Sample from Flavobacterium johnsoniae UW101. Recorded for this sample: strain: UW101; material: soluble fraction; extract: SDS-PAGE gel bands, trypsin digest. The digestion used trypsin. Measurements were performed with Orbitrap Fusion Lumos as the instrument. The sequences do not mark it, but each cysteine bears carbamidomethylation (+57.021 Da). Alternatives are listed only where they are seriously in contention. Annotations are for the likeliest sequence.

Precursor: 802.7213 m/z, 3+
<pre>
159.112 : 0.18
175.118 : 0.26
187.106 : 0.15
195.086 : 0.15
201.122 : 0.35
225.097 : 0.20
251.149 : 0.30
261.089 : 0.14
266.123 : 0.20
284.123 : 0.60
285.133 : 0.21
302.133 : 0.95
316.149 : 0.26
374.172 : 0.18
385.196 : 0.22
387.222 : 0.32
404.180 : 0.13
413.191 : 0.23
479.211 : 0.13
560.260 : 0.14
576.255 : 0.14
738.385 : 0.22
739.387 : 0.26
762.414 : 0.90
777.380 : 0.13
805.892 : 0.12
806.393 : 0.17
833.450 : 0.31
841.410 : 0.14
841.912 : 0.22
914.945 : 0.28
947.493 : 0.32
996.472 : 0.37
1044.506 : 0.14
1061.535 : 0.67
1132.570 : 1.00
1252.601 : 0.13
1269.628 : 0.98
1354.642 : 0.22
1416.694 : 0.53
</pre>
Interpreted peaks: {"y1+ +R": 175.118, "y6+": 762.414, "y7+ +A": 833.450, "y8+ +N": 947.493, "y9+ +N": 1061.535, "y10+ +A": 1132.570, "y11+ +H": 1269.628, "y12+ +F": 1416.694, "y13++ +H": 777.380, "y14++ +G": 805.892, "y15++ +A": 841.410, "y16++ +F": 914.945, "y17++ +Y": 996.472, "b2+ +VS": 187.106, "b3+ +D": 302.133, "y9-NH3+": 1044.506, "y11-NH3+": 1252.601, "b3-H2O+": 284.123, "b10-H2O++": 560.260, "a2+": 159.112, "internal GH": 195.086, "internal PM[Dioxidation]": 261.089, "internal AGH": 266.123, "internal HF": 285.133, "internal SDI": 316.149, "internal PM[Dioxidation]I": 374.172, "internal FAGH": 413.191, "internal SDIY": 479.211, "y14++ isotope": 806.393, "y15++ isotope": 841.912}
Assignment: VSDIYFAGHFHANNAPM[Dioxidation]ILTR (confidence 0.85) or another sequence or form (confidence 0.15)
Chemical formula: C108H160N30O31S | Calculated mass: 2405.1586 Da | Error: -6.9 ppm | Organism: Flavobacterium johnsoniae | Observed mass: 2405.142 Da | Residues whose order the peaks leave open: V1-S2, P16-T20